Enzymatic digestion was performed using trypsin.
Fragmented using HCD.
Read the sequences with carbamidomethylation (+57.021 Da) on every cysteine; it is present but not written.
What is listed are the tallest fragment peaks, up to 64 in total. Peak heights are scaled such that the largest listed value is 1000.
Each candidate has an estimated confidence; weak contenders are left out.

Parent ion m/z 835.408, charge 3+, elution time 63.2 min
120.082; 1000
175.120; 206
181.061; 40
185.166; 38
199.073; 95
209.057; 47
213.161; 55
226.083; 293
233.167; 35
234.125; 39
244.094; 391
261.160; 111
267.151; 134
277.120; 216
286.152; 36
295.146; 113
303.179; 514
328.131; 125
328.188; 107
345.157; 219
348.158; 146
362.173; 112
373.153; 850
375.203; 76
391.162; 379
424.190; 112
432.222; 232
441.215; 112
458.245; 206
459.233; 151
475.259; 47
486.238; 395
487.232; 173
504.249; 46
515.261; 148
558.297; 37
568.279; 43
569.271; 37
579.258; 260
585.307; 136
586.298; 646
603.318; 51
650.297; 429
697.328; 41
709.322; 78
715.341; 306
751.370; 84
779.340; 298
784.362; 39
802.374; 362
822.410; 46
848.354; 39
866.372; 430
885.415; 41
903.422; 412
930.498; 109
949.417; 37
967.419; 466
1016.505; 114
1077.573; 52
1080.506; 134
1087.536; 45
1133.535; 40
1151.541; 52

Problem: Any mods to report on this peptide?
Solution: Yes, the peptide bears oxidation on M18.

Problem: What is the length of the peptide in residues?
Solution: Residues: 21.

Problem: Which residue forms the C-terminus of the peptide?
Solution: Arginine, i.e. R.

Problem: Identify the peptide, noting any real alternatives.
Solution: ENFLVLDVFFEALTSEAM(ox)EQR
Confidence: almost certain

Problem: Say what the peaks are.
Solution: 120.08: immonium F; 373.15: b3-H2O; 586.30: y5-CH4SO; 303.18: y2; 967.42: y8; 866.37: y7; 650.30: y5; 903.42: y8-CH4SO; 486.24: b4-H2O; 244.09: b2; 391.16: b3; 802.37: y7-CH4SO; 715.34: y6-CH4SO; 779.34: y6; 226.08: b2-H2O; 579.26: y4; 432.22: y3; 277.12: internal-FE; 175.12: y1; 515.26: y4-CH4SO; 348.16: internal-FEA; 585.31: b5-H2O; 267.15: internal-FF-CO; 1080.51: y9; 1016.51: y9-CH4SO; 295.15: internal-FF; 362.17: internal-DVF; 424.19: internal-FFE; 261.16: internal-FL; 930.50: b8; 328.19: internal-VLD; 375.20: internal-NFL; 213.16: internal-LV; 1151.54: y10; 1077.57: b9; 603.32: b5; 475.26: internal-LDVF; 504.25: b4; 1133.54: y10-H2O; 848.35: y7-H2O; 185.17: internal-LV-CO; 949.42: y8-H2O; 286.15: y2-NH3; 233.17: internal-FL-CO